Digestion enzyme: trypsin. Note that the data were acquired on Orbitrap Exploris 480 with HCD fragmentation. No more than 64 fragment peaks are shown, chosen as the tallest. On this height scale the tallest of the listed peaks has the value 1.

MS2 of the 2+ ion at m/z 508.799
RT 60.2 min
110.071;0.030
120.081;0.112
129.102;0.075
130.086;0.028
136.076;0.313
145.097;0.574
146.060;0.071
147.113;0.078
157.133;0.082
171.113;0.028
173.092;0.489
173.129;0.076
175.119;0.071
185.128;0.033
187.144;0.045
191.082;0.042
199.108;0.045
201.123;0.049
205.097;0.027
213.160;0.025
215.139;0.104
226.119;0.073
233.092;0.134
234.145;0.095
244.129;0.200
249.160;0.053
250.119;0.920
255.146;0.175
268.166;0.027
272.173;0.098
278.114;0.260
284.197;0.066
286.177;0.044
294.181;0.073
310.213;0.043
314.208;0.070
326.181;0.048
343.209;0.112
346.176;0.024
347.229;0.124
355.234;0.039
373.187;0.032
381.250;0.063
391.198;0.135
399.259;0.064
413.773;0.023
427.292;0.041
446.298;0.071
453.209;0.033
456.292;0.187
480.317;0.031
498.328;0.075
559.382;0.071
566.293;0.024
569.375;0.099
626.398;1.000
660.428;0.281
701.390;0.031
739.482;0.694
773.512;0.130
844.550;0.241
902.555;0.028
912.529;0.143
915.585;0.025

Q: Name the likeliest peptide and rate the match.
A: {"NYIGLLAPR": "99%"}

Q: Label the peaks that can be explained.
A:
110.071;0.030 ?
120.081;0.112 ?
129.102;0.075 ?
130.086;0.028 ?
136.076;0.313 Imm-Y
145.097;0.574 ?
146.060;0.071 ?
147.113;0.078 ?
157.133;0.082 internal LA-CO
171.113;0.028 internal IG
173.092;0.489 ?
173.129;0.076 ?
175.119;0.071 y1
185.128;0.033 internal LA
187.144;0.045 ?
191.082;0.042 ?
199.108;0.045 ?
201.123;0.049 ?
205.097;0.027 ?
213.160;0.025 ?
215.139;0.104 ?
226.119;0.073 ?
233.092;0.134 ?
234.145;0.095 ?
244.129;0.200 ?
249.160;0.053 ?
250.119;0.920 a2
255.146;0.175 y2-NH3
268.166;0.027 ?
272.173;0.098 y2
278.114;0.260 b2
284.197;0.066 internal IGL
286.177;0.044 ?
294.181;0.073 ?
310.213;0.043 ?
314.208;0.070 ?
326.181;0.048 y3-NH3
343.209;0.112 y3
346.176;0.024 ?
347.229;0.124 ?
355.234;0.039 internal GLLA
373.187;0.032 b3-H2O
381.250;0.063 ?
391.198;0.135 b3
399.259;0.064 ?
413.773;0.023 ?
427.292;0.041 ?
446.298;0.071 ?
453.209;0.033 ?
456.292;0.187 y4
480.317;0.031 ?
498.328;0.075 ?
559.382;0.071 ?
566.293;0.024 ?
569.375;0.099 y5
626.398;1.000 y6
660.428;0.281 ?
701.390;0.031 ?
739.482;0.694 y7
773.512;0.130 ?
844.550;0.241 ?
902.555;0.028 ?
912.529;0.143 ?
915.585;0.025 ?